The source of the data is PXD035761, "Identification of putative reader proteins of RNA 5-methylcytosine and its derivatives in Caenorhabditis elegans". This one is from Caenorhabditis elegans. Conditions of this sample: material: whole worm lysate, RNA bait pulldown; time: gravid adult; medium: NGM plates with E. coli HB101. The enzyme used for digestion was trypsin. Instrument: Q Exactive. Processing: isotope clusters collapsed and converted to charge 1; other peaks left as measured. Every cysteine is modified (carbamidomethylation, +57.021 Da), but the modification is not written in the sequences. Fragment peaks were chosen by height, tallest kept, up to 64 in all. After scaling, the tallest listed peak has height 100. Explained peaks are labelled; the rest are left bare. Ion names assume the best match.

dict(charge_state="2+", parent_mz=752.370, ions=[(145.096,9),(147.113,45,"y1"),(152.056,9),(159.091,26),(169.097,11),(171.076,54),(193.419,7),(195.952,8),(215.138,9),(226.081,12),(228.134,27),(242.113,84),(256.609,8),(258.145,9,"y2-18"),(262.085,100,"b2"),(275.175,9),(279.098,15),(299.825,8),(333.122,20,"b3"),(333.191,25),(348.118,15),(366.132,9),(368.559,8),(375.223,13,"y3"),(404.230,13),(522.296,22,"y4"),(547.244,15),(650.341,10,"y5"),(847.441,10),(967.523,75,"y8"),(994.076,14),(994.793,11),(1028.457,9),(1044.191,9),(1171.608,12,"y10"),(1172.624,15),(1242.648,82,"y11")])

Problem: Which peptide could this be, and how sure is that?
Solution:
1. TCAGFGFIQFVEK | 99%